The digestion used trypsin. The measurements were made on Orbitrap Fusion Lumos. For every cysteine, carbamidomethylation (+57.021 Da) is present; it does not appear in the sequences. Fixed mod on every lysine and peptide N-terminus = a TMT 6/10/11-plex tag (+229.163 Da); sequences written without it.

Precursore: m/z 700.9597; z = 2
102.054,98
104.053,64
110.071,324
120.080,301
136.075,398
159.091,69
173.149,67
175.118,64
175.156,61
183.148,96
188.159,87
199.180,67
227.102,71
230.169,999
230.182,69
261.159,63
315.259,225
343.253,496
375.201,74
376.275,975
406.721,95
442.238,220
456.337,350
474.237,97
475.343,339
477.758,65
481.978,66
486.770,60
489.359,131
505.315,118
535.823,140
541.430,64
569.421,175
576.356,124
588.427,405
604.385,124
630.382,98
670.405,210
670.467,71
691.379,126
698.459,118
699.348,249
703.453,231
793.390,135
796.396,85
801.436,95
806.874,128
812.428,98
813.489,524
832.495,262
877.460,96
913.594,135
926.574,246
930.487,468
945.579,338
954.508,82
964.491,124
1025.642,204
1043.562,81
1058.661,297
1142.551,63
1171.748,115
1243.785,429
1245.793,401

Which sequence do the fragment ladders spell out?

Precursor m/z 700.9597, charge 2+, neutral mass 1399.905 Da.

y ions in order from the C-terminus, measured from water plus a proton (19.018):
y1 376.275: +357.257 = K(+229.16)
y2 475.343: +99.068 = V
y3 588.427: +113.084 = L/I
y4 703.453: +115.026 = D
y5 832.495: +129.042 = E
y6 945.579: +113.084 = L/I
y7 1058.661: +113.082 = L/I
Last y ion to MH+: 342.25 = L/I with the terminal +229.16

In the b series, reading runs from the N-terminus and begins at a proton (1.007):
b1 343.253: +342.246 = L/I with the terminal +229.16
b2 456.337: +113.084 = L/I
b3 569.421: +113.084 = L/I
b4 698.459: +129.038 = E
b5 813.489: +115.030 = D
b6 926.574: +113.085 = L/I
b7 1025.642: +99.068 = V
Remainder from the last b ion to MH+ minus water: 357.26 = K(+229.16)

LLLEDLVK matches; calculated mass 1399.906 Da. These steps cannot tell L from I.

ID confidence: firm, 99%
Labelled peaks:
whole tag	230.169
y1	376.275
b5	813.489
b1	343.253
y3	588.427
b2	456.337
y2	475.343
y6	945.579
y7	1058.661
y5	832.495
b6	926.574
y4	703.453
a1	315.259
b7	1025.642
b3	569.421
b4	698.459
E immonium	102.054
a4	670.467
a3	541.430